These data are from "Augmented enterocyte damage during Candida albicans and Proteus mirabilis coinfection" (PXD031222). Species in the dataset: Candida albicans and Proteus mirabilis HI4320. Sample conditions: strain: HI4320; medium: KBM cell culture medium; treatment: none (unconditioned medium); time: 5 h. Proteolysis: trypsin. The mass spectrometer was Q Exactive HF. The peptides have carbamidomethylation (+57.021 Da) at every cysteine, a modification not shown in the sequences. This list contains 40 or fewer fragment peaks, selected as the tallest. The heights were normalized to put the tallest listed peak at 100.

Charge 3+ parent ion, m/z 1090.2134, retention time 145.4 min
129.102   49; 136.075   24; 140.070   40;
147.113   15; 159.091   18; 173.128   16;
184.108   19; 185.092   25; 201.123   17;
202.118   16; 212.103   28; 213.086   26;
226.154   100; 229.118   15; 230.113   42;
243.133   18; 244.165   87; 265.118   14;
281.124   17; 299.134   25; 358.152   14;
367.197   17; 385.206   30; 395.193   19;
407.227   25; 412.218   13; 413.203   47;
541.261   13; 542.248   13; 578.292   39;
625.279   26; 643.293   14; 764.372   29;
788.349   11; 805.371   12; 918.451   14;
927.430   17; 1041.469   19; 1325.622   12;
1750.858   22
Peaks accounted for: 147.113 y1+ +K, 244.165 y2+ +P, 407.227 y3+ +Y, 578.292 y5+ +GN, 764.372 y6+ +W, 927.430 y7+ +Y, 1041.469 y8+ +N, 1325.622 y11+ +GQV, 1750.858 y15+, 230.113 b2+ +QT, 129.102 y1-H2O+, 226.154 y2-H2O+, 212.103 b2-H2O+, 213.086 b2-NH3+, 299.134 b3-H2O+, 412.218 b4-H2O+, 413.203 b4-NH3+, 541.261 b5-H2O+, 542.248 b5-NH3+, 643.293 b6-NH3+, 805.371 b7-H2O+, 918.451 b8-H2O+, 202.118 a2+, 173.128 SL-CO internal, 201.123 SL internal, 243.133 LE internal, 265.118 TY internal, 358.152 WGN internal, 136.075 Imm-Y, 159.091 Imm-W
Suggested sequence: QTSLETYLAANTPKPTVQGQVNYWGNYPK
Assignment confidence: 90%
PTMs: none
Chemical formula: C148H222N38O46
Calculated monoisotopic mass: 3267.6200 Da
Precursor mass error: -0.5 ppm
Intensity explained: 78%
Bonds covered: 10 of 28
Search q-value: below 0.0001
Protein: Formate dehydrogenase-O, major subunit (fdoG, B4F0S4)
Protein's organism: Proteus mirabilis
Stretches of unproven order: Q1-T2, S3-K14, P15-Q18, G19-V21, G25-N26